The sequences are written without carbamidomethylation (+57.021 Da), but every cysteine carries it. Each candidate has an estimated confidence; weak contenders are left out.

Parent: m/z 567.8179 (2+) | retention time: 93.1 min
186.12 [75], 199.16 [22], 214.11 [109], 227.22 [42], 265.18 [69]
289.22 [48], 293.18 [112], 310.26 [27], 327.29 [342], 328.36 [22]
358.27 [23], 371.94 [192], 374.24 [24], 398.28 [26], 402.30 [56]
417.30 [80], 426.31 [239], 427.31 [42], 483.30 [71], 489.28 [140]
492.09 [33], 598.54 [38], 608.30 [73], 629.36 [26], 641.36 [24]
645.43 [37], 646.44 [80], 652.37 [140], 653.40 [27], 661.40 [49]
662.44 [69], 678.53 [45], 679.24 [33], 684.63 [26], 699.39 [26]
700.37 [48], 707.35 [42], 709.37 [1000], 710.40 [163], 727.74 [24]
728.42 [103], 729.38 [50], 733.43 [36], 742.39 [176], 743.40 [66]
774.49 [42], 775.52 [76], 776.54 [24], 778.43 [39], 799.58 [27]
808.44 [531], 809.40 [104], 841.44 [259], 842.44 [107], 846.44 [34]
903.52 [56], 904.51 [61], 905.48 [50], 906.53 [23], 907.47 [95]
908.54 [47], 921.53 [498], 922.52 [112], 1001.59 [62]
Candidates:
- NVLVGYSLGGR (prob. 99%)
Elemental formula: C50H83N15O15; Theoretical neutral mass: 1133.6193 Da; Precursor mass error: +1.7 ppm; Backbone bonds with an ion: 7 of 10; Protein: Hydrolase (B9G79_02085, A0A1Z3ND29); Protein's organism: Bdellovibrio bacteriovorus; Measured neutral mass: 1133.621 Da
What each peak is:
ion	m/z
y3	289.22
y4	402.30
y5	489.28
y6	652.37
y7	709.37
y8	808.44
y9	921.53
b2	214.11
b3	327.29
b4	426.31
b5	483.30
b6	646.44
b7	733.43
b8	846.44
y9-NH3	904.51
b3-NH3	310.26
b6-NH3	629.36
a2	186.12
a4	398.28
b4 M+1	427.31
y6 M+1	653.40
y7 M+1	710.40
y8 M+1	809.40
y9 M+1	922.52

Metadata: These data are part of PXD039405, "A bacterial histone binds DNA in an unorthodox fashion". Recorded for this sample: organism: Bdellovibrio bacteriovorus; material: cells; extract: sucrose gradient top fraction (soluble cytosolic proteins); method: LTQ Orbitrap Velos, CID, 120 min stepped gradient. The proteins underwent trypsin digestion. Fragmentation by CID. Expect fragment mass errors of up to 0.5 m/z.